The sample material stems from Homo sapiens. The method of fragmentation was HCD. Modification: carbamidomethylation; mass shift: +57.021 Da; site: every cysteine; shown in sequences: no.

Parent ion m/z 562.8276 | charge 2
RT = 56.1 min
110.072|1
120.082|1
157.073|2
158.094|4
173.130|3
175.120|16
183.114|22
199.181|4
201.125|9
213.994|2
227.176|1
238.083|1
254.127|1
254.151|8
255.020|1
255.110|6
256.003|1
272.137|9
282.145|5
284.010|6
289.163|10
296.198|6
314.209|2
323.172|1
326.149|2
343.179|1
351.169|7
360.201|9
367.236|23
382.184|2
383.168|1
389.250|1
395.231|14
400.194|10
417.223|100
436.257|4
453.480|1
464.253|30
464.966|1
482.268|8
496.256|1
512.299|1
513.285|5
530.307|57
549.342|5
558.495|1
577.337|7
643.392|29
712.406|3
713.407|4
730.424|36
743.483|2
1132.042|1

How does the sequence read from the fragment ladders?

A precursor at m/z 562.8276 with charge 2+ means a neutral mass of 1123.641 Da.

With water plus a proton (19.018) as the starting point, the y ladder from the C-terminus reads:
y1 175.120: +156.102 = R
y2 289.163: +114.043 = N
y3 360.201: +71.038 = A
y4 417.223: +57.022 = G
y5 530.307: +113.084 = L/I
y6 643.392: +113.085 = L/I
y7 730.424: +87.032 = S
Delta (MH+ - last y): 394.22 = an unread stretch

Reading from the N-terminal end, the b series starts at a proton (1.007):
b? 282.145: +281.138 = an unread stretch
b? 395.231: +113.086 = L/I
b? 482.268: +87.037 = S

Combined: <281.138>LSLLGANR. These steps give only the mass of each gap. Each L may be isoleucine.

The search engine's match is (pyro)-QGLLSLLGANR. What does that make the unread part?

(pyro)-QGL weighs 281.138, for the gap of 281.138.
Calculated mass 1123.635 Da; observed 1123.641 Da.

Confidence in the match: 99%
Peak annotations: {"y1-17": 158.094, "internal-LS-28": 173.130, "y1": 175.120, "internal-LS-18": 183.114, "internal-LL-28": 199.181, "internal-LS": 201.125, "internal-LL": 227.176, "a3": 254.151, "y2-17": 272.137, "b3": 282.145, "y2": 289.163, "internal-LLS-18": 296.198, "internal-LLS": 314.209, "y3": 360.201, "a4": 367.236, "b4": 395.231, "y4-17": 400.194, "y4": 417.223, "b5-18": 464.253, "b5": 482.268, "y5-17": 513.285, "y5": 530.307, "b6-18": 577.337, "y6": 643.392, "y7": 730.424}